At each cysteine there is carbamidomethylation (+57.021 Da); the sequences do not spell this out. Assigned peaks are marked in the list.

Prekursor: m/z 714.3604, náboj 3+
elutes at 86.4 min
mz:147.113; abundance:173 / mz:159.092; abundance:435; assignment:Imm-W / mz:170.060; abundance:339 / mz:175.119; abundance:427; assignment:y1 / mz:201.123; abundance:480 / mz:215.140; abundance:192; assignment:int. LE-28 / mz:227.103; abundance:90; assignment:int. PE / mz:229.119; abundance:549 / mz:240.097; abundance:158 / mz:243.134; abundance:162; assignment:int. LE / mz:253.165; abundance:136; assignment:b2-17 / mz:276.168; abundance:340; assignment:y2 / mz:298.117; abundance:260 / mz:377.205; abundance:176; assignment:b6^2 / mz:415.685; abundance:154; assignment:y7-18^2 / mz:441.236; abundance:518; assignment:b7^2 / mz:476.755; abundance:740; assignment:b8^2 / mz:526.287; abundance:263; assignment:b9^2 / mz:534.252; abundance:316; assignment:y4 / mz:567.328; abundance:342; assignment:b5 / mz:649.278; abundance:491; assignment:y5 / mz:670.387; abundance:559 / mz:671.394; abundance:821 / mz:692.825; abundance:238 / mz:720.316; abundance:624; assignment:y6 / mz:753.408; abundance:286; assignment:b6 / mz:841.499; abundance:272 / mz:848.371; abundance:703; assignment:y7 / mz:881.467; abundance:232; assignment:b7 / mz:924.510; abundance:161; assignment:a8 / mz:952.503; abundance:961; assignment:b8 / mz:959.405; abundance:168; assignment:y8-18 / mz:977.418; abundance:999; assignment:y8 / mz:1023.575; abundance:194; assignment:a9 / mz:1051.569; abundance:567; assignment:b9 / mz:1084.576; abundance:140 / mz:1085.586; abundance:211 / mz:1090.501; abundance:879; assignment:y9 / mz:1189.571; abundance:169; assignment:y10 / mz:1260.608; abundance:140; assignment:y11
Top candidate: LRPEAWQAVLEQADEETR
Match confidence: 99%
Precursor error: +2.1 ppm
Intensity explained: 72%
Cleavages seen: 12 of 17
Protein's organism: Paracoccus denitrificans
Measured neutral mass: 2140.059 Da

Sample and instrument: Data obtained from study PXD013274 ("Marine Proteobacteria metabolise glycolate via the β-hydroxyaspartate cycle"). The sample derives from Paracoccus denitrificans PD1222. Experimental condition: strain: PD1222; material: cells; time: mid-exponential phase; extract: SDS lysate, tryptic peptides (SP3). The sample was digested using trypsin. The instrument was Q Exactive.